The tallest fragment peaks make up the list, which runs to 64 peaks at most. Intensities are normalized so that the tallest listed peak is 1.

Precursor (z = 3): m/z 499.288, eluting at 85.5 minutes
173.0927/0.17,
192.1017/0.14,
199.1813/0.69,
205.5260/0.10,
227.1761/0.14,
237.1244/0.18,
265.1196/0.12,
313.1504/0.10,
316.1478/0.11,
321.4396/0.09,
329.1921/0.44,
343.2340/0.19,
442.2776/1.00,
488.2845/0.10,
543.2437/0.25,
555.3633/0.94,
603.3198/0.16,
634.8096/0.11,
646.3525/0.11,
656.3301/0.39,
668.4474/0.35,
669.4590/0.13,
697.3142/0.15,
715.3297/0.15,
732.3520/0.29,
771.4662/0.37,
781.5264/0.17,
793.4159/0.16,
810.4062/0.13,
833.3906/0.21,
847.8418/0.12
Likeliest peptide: TAPTNTEIIILAT(-h2o)R
Confidence: 0.40
Annotation:
173.0927/0.17 = b2,
192.1017/0.14 = unassigned,
199.1813/0.69 = int. II-28,
205.5260/0.10 = unassigned,
227.1761/0.14 = int. II,
237.1244/0.18 = unassigned,
265.1196/0.12 = unassigned,
313.1504/0.10 = int. PTN,
316.1478/0.11 = unassigned,
321.4396/0.09 = unassigned,
329.1921/0.44 = y3,
343.2340/0.19 = unassigned,
442.2776/1.00 = y4,
488.2845/0.10 = unassigned,
543.2437/0.25 = int. PTNTE,
555.3633/0.94 = y5,
603.3198/0.16 = unassigned,
634.8096/0.11 = unassigned,
646.3525/0.11 = unassigned,
656.3301/0.39 = int. PTNTEI,
668.4474/0.35 = y6,
669.4590/0.13 = unassigned,
697.3142/0.15 = b7-18,
715.3297/0.15 = b7,
732.3520/0.29 = unassigned,
771.4662/0.37 = unassigned,
781.5264/0.17 = y7,
793.4159/0.16 = unassigned,
810.4062/0.13 = b8-18,
833.3906/0.21 = unassigned,
847.8418/0.12 = unassigned

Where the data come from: Species listed for the study: Ramazzottius varieornatus and Hypsibius exemplaris. Experimental condition: material: storage cells; treatment: starved 48 h. Enzyme used for proteolysis: trypsin. How were the spectra acquired? On Orbitrap Exploris 480, using HCD.